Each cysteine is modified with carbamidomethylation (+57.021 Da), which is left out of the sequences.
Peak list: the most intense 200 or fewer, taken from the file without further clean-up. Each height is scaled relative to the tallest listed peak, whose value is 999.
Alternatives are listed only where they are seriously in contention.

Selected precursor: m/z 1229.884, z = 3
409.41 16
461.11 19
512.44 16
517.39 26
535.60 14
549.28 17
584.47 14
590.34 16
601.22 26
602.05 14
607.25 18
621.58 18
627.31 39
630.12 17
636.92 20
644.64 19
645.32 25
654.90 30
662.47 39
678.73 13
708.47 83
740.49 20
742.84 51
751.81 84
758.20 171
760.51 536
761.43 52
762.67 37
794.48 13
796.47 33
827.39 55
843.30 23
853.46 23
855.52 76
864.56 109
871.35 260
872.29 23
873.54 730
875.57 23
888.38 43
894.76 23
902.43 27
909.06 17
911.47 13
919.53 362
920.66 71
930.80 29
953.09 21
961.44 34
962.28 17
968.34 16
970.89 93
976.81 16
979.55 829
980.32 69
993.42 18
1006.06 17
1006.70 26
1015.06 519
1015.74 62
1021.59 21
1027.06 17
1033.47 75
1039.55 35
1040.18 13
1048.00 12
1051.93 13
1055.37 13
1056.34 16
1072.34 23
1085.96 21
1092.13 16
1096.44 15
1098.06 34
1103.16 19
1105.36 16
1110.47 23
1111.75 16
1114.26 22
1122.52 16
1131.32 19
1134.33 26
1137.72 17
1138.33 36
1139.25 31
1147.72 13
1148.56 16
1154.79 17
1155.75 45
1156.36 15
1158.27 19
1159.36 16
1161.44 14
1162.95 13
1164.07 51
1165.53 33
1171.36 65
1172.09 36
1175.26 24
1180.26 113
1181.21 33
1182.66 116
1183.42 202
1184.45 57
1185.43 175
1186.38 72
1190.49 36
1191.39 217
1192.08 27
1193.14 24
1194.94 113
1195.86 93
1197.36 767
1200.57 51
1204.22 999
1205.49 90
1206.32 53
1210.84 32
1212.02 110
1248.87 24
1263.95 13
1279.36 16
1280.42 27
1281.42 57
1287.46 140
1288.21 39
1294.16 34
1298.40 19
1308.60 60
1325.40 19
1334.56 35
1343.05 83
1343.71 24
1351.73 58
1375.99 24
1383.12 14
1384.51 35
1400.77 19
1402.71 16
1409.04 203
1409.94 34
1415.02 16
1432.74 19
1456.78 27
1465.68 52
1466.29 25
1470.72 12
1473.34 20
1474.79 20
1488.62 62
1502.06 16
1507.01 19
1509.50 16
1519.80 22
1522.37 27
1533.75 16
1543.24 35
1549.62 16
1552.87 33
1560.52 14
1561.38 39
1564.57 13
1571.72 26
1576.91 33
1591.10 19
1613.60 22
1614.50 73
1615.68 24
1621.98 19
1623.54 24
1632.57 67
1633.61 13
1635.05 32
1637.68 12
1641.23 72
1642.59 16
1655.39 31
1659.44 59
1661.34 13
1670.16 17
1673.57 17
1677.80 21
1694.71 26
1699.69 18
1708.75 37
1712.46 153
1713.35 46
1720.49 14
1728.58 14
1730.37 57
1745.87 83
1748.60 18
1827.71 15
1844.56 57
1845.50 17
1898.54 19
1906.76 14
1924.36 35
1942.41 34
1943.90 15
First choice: (ac)-TEEQDLIDQS(ph)PPPSAPDPEPNSSTNPNSVIHPR
Certainty: high, 99%
Elemental formula: C152H236N43O62P | Calculated monoisotopic mass: 3686.6374 Da | Cleavages seen: 15 of 32 | Observed mass: 3686.630 Da | Stretches of unproven order: T1-D5, P12-S14, P16-D17, P18-E19, P20-N21, S22-T24, P26-N27, S28-R33
Explained peaks: 708.47: y6, 919.53: y8, 1033.47: y9, 1308.60: y12, 1519.80: y14, 760.51: y14²⁺, 1745.87: y16, 873.54: y16²⁺, 979.55: y18²⁺, 1015.06: y19²⁺, 1155.75: y22²⁺, 1204.22: y23²⁺, 1287.46: y24²⁺, 1351.73: y25²⁺, 1409.04: y26²⁺, 1465.68: y27²⁺, 1522.37: y28²⁺, 645.32: b5, 758.20: b6, 871.35: b7, 1281.42: b10, 864.56: y16-H2O²⁺, 1194.94: y23-H2O²⁺, 1473.34: y28-H3PO4²⁺, 1183.42: b10-H3PO4, 1474.79: b13-H3PO4, 1185.43: b22-H3PO4²⁺, 1343.05: y25-NH3²⁺ or y25-H2O²⁺, 1197.36: precursor-H3PO4³⁺, 872.29: b7 13C, 920.66: y8 13C, 1184.45: b10-H3PO4 13C

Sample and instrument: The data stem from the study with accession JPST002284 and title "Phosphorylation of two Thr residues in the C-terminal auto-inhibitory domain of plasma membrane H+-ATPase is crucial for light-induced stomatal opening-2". organism=Arabidopsis thaliana. Conditions of this sample: material: guard cell protoplasts; extract: phosphopeptide enrichment (HAMMOC titania). Proteins were subjected to digestion with trypsin. Analysis was carried out on LTQ Orbitrap. Expect fragment mass errors of up to 0.5 m/z.